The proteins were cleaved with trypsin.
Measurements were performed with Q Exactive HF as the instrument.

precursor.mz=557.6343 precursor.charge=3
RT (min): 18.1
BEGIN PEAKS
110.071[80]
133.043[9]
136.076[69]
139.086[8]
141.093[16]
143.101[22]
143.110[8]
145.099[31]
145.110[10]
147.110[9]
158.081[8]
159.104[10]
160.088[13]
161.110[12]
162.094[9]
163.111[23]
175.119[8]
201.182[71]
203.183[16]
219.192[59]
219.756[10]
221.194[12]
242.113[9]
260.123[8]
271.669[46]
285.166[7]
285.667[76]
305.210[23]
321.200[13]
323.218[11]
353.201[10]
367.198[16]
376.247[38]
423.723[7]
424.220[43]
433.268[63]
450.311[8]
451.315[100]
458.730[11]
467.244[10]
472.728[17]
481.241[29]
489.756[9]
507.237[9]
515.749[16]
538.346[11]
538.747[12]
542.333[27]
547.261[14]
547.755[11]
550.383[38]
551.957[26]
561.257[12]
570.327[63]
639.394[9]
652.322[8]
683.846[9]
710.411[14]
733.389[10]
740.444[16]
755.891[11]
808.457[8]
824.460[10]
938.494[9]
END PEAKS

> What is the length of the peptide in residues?
The peptide has 9 residues.

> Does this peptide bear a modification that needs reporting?
Yes, the peptide carries an iTRAQ 8-plex tag on the N-terminus, carbamidomethylation on C7 and an iTRAQ 8-plex tag on K9.

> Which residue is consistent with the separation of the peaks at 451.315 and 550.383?
The spacing of 99.068 matches valine (V), whose residue mass is 99.068.

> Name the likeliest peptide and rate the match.
[iTRAQ8plex]-AGHYNNC[Carbamidomethyl]VK[iTRAQ8plex] (confidence 0.99)

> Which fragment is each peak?
451.315 is y1 +K[iTRAQ8plex], 550.383 is y2 +V, 710.411 is y3 +C[Carbamidomethyl], 824.460 is y4 +N, 938.494 is y5 +N, 376.247 is b1 +[iTRAQ8plex]-A, 433.268 is b2 +G, 570.327 is b3 +H, 285.667 is b3^2+, 733.389 is b4 +Y, 367.198 is b4^2+, 424.220 is b5^2+ +N, 481.241 is b6^2+ +N, 561.257 is b7^2+ +C[Carbamidomethyl], 472.728 is b6-17^2+, 542.333 is a3, 551.957 is prec-17^3+, 110.071 is imm(H), 133.043 is imm(C(cam)), 136.076 is imm(Y), 305.210 is intact tag

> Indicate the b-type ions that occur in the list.
b1, b2, b3, b4, b5, b6 and b7.

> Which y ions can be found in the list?
y1, y2, y3, y4 and y5.

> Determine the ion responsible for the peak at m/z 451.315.
Ion y1 is the peak at m/z 451.315: the last residue (K), charge 1+.

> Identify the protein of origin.
Sorbitol dehydrogenase (C7M84_011997, A0A3R7SPP5), residues 101 to 109; number of other genes with the same peptide: 1.